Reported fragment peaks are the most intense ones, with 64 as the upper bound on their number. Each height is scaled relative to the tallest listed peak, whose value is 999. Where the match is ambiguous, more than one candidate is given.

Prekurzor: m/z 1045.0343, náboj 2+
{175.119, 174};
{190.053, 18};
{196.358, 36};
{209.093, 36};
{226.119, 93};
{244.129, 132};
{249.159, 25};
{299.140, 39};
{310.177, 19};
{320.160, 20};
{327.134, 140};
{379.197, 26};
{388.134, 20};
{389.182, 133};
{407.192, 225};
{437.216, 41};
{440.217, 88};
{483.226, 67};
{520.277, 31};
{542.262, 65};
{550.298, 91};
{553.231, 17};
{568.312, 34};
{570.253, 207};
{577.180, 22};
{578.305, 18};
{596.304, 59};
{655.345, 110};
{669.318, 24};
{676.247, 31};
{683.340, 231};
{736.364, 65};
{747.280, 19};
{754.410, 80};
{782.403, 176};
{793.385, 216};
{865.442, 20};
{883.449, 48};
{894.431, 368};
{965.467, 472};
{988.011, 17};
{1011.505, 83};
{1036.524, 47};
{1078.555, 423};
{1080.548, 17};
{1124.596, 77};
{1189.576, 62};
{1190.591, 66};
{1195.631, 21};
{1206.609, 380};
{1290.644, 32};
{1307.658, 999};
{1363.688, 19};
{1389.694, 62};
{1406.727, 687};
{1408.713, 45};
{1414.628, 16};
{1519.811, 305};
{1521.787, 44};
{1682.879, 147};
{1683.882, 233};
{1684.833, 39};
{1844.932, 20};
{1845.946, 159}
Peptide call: DKYYIVTQLATGGELFDR (near certain, 99%)
Formula: C95H145N23O30; Monoisotopic mass: 2088.0528 Da; Error: +0.6 ppm; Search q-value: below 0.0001; Taxon: Sordaria macrospora
Ions assigned:
{175.119, 174} "y1";
{190.053, 18} "?";
{196.358, 36} "?";
{209.093, 36} "?";
{226.119, 93} "b2-H2O";
{244.129, 132} "b2";
{249.159, 25} "?";
{299.140, 39} "YY-CO internal";
{310.177, 19} "?";
{320.160, 20} "?";
{327.134, 140} "YY internal";
{379.197, 26} "a3";
{388.134, 20} "?";
{389.182, 133} "b3-H2O";
{407.192, 225} "b3";
{437.216, 41} "y3";
{440.217, 88} "YYI internal";
{483.226, 67} "?";
{520.277, 31} "?";
{542.262, 65} "a4";
{550.298, 91} "y4";
{553.231, 17} "b4-NH3";
{568.312, 34} "KYYI internal";
{570.253, 207} "b4";
{577.180, 22} "?";
{578.305, 18} "?";
{596.304, 59} "?";
{655.345, 110} "a5";
{669.318, 24} "?";
{676.247, 31} "?";
{683.340, 231} "b5";
{736.364, 65} "y6";
{747.280, 19} "?";
{754.410, 80} "a6";
{782.403, 176} "b6";
{793.385, 216} "y7";
{865.442, 20} "b7-H2O";
{883.449, 48} "b7";
{894.431, 368} "y8";
{965.467, 472} "y9";
{988.011, 17} "?";
{1011.505, 83} "b8";
{1036.524, 47} "precursor-NH3++";
{1078.555, 423} "y10";
{1080.548, 17} "?";
{1124.596, 77} "b9";
{1189.576, 62} "y11-NH3";
{1190.591, 66} "?";
{1195.631, 21} "b10";
{1206.609, 380} "y11";
{1290.644, 32} "y12-NH3";
{1307.658, 999} "y12";
{1363.688, 19} "?";
{1389.694, 62} "y13-NH3";
{1406.727, 687} "y13";
{1408.713, 45} "?";
{1414.628, 16} "?";
{1519.811, 305} "y14";
{1521.787, 44} "?";
{1682.879, 147} "y15";
{1683.882, 233} "y15 M+1";
{1684.833, 39} "?";
{1844.932, 20} "?";
{1845.946, 159} "y16"

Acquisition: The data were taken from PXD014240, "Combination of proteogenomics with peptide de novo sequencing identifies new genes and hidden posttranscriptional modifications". In terms of species, the sample is from Sordaria macrospora. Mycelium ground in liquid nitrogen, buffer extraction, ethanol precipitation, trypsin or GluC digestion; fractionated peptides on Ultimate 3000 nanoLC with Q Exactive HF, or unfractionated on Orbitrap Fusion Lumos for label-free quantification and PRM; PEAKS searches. Sample conditions: strain: R19027 (wild type); genotype: wild type; genome: PRJNA391581; material: mycelium; time: 7 days; medium: BMM liquid medium; method: trypsin digestion, pH 8. Proteolysis was carried out with trypsin.